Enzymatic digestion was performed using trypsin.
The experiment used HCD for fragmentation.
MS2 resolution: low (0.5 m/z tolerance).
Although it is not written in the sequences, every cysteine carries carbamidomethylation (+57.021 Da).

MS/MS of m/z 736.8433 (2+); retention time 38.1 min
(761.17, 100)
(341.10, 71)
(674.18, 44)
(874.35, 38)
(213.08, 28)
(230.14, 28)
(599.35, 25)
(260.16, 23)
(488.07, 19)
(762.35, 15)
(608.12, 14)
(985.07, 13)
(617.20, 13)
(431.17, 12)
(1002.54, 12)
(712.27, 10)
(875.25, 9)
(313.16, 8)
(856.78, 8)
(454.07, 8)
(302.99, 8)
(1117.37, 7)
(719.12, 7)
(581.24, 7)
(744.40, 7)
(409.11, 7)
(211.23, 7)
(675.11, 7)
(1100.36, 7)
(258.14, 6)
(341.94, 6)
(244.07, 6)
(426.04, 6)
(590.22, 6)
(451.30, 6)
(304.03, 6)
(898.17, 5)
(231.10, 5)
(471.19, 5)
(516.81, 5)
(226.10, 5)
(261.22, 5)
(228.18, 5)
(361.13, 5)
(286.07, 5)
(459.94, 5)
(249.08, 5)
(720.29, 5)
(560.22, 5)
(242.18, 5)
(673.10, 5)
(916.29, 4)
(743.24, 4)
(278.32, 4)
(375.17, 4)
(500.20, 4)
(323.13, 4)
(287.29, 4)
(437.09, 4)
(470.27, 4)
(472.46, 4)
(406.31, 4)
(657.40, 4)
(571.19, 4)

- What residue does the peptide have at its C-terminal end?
  R, arginine.

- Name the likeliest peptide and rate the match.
  - [-17.0265]-QFPDQLSGGEQQR	almost certain, 99%

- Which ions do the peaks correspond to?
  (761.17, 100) [y7]
(341.10, 71) [?]
(674.18, 44) [y6]
(874.35, 38) [y8]
(213.08, 28) [?]
(230.14, 28) [?]
(599.35, 25) [b5 or y5-H2O]
(260.16, 23) [?]
(488.07, 19) [?]
(762.35, 15) [y7 M+1]
(608.12, 14) [y11(2+)]
(985.07, 13) [?]
(617.20, 13) [y5]
(431.17, 12) [y3]
(1002.54, 12) [y9]
(712.27, 10) [b6]
(875.25, 9) [y8 M+1]
(313.16, 8) [?]
(856.78, 8) [?]
(454.07, 8) [b4-NH3]
(302.99, 8) [y2]
(1117.37, 7) [y10]
(719.12, 7) [?]
(581.24, 7) [b5-H2O]
(744.40, 7) [?]
(409.11, 7) [?]
(211.23, 7) [?]
(675.11, 7) [y6 M+1]
(1100.36, 7) [y10-NH3]
(258.14, 6) [?]
(341.94, 6) [?]
(244.07, 6) [?]
(426.04, 6) [?]
(590.22, 6) [?]
(451.30, 6) [?]
(304.03, 6) [?]
(898.17, 5) [?]
(231.10, 5) [?]
(471.19, 5) [b4]
(516.81, 5) [?]
(226.10, 5) [?]
(261.22, 5) [?]
(228.18, 5) [?]
(361.13, 5) [?]
(286.07, 5) [y2-NH3]
(459.94, 5) [?]
(249.08, 5) [?]
(720.29, 5) [?]
(560.22, 5) [y4]
(242.18, 5) [?]
(673.10, 5) [?]
(916.29, 4) [?]
(743.24, 4) [y7-H2O]
(278.32, 4) [?]
(375.17, 4) [?]
(500.20, 4) [?]
(323.13, 4) [?]
(287.29, 4) [?]
(437.09, 4) [?]
(470.27, 4) [?]
(472.46, 4) [?]
(406.31, 4) [?]
(657.40, 4) [?]
(571.19, 4) [a5]

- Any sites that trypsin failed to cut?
  Zero missed sites.

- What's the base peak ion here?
  At m/z 761.17: y7, corresponding to the last 7 residues (SGGEQQR), charge 1+.

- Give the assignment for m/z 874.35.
  m/z 874.35 is due to y8, that is, the last 8 residues (LSGGEQQR), charge 1+.